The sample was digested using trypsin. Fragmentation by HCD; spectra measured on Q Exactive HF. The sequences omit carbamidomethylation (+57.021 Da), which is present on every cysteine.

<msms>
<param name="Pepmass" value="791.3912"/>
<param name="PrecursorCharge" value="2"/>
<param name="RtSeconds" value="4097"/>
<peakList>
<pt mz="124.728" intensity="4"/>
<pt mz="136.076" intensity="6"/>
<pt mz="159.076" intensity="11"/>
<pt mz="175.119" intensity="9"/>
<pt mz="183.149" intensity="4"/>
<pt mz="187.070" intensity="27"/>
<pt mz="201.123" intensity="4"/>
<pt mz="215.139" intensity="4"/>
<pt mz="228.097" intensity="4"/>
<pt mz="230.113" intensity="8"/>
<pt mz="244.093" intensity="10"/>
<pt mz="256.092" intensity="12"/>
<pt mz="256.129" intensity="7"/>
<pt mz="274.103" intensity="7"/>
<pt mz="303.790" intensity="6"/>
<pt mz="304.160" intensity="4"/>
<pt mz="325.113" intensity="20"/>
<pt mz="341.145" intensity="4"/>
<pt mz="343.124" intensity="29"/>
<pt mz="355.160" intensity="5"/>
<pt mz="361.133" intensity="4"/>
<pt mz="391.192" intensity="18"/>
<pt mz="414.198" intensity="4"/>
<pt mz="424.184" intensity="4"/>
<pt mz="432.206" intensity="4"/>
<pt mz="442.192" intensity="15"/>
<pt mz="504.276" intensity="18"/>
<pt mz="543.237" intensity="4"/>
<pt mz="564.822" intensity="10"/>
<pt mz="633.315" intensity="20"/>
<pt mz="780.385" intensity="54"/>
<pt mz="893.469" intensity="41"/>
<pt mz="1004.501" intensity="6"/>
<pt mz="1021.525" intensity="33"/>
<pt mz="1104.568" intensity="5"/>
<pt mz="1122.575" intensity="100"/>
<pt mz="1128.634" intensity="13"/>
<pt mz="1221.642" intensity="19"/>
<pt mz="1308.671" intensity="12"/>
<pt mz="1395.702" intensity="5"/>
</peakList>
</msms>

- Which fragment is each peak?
  y1 +R 175.119, y2 +E 304.160, y3 +S 391.192, y4 +L 504.276, y5 +E 633.315, y6 +F 780.385, y7 +L 893.469, y8 +Q 1021.525, y9 +T 1122.575, y10 +V 1221.642, y11 +S 1308.671, y12 +S 1395.702, b2 +DA 187.070, b3 +S 274.103, b4 +S 361.133, y8-NH3 1004.501, y9-H2O 1104.568, b3-H2O 256.092, b4-H2O 343.124, b5-H2O 442.192, b6-H2O 543.237, a2 159.076, VT internal 201.123, TQ internal 230.113

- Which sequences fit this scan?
  1) DASSVTQLFELSER - 0.99

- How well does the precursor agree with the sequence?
  That is an error of -0.2 ppm, since the calculated m/z is 791.3914.

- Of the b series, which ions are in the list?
  b2, b3 and b4.